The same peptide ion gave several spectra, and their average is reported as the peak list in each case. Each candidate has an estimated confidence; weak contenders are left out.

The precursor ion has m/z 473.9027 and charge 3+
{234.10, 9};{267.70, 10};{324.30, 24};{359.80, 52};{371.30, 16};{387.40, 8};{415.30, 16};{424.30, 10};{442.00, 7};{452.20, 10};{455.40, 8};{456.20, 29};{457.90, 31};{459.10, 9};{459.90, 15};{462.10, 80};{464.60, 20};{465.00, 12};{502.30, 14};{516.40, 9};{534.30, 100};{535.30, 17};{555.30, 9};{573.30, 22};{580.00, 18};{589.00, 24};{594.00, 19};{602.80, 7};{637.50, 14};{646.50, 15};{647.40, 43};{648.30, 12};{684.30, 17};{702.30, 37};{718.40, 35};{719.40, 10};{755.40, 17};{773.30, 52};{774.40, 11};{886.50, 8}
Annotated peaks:
- 534.30: y5
- 267.70: y5(2+)
- 647.40: y6
- 324.30: y6(2+)
- 718.40: y7
- 359.80: y7(2+)
- 702.30: b6
- 773.30: b7
- 387.40: b7(2+)
- 886.50: b8
- 637.50: b12(2+)
- 684.30: b6-H2O
- 573.30: a5
- 535.30: y5 M+1
- 648.30: y6 M+1
- 719.40: y7 M+1
- 774.40: b7 M+1
Putative peptide: DM(+15.99)QLPTALWSGGK
Estimated probability: 0.90
Could also be: nothing close
Molecular formula: C62H98N16O20S; Calculated monoisotopic mass: 1418.6864 Da; Backbone bonds with an ion: 4 of 12; Protein: Lysosomal acid lipase/cholesteryl ester hydrolase (Lipa, Q64194); Position in protein: 330-342; Species: Rattus norvegicus; Order not shown by the fragments: D1-T6, W9-G12

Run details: Sample organism: Rattus norvegicus. MS2 fragmentation method: CID. Fragment masses are of low resolution, good to about 0.5 m/z.